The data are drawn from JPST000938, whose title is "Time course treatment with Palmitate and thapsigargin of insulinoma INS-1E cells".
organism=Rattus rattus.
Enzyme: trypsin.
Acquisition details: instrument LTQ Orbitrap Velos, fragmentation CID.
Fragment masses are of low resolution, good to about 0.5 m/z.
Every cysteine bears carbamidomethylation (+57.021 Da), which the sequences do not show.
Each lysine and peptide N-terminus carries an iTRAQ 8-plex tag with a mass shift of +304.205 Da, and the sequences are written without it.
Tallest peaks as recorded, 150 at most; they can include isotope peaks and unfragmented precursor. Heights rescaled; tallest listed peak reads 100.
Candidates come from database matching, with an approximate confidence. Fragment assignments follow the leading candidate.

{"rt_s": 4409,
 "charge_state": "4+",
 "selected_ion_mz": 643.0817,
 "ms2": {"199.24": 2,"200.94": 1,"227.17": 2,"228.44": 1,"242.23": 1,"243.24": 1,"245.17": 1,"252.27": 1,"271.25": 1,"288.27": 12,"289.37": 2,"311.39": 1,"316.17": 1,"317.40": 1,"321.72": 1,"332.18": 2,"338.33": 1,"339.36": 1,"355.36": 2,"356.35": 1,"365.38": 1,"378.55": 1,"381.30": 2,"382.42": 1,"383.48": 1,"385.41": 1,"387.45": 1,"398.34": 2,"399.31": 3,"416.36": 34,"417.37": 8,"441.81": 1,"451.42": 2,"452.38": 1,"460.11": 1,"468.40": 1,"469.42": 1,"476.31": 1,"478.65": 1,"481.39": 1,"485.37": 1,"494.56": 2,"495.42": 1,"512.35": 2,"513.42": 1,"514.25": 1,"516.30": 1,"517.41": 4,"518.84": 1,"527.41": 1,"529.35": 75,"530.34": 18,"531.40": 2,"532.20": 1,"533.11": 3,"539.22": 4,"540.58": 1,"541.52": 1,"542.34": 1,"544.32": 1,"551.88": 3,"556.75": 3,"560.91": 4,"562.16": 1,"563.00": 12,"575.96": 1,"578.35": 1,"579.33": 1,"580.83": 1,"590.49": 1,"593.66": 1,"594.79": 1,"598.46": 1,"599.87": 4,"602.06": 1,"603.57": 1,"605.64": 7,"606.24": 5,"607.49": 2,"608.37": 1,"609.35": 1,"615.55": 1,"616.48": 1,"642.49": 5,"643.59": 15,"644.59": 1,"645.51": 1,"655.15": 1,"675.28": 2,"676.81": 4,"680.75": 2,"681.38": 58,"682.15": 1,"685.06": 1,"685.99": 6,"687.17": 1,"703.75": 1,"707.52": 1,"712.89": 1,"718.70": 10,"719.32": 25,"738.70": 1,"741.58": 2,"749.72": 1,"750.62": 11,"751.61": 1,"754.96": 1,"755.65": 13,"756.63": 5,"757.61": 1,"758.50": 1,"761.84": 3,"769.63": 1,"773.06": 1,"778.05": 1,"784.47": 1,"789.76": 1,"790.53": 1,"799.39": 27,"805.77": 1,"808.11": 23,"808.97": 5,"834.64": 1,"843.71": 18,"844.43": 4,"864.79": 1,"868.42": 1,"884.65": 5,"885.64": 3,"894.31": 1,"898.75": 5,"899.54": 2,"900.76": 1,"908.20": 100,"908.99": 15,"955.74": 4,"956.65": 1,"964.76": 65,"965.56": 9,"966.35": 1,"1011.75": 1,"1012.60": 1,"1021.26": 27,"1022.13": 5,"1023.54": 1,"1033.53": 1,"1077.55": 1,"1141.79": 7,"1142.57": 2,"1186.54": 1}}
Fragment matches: y2 +IR 288.27; y3 +Q 416.36; y4 +L 529.35; y6 +LL 755.65; y7 +E 884.65; y8 +A 955.74; b7(2+) 517.41; b8(2+) +S 560.91; b10(2+) +YS 685.99; b11(2+) +E 750.62; b12(2+) +D 808.11; b13(2+) +A 843.71; b14(2+) +E 908.20; b15(2+) +L 964.76; b16(2+) +L 1021.26; b18(2+) +LQ 1141.79; y3-H2O 398.34; y3-NH3 399.31; y4-NH3 512.35; y3 13C 417.37; y4-NH3 13C 513.42; y4 13C 530.34; y6 13C 756.63; y7 13C 885.64; y8 13C 956.65
Hits:
1) GRDPTSDSYSEDAELLLQIR, 0.99
Chemical formula: C102[13C]7H177N30[15N]O40
Monoisotopic mass: 2568.2974 Da
Share of listed intensity explained: 58%
Bonds covered: 11 of 19
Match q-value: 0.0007
Protein match: SUMO-activating enzyme subunit 1 (Sae1, Q6AXQ0)
Position in protein: 257-276
Measured neutral mass: 2568.298 Da
Order not shown by the fragments: G1-D7, Y9-S10, I19-R20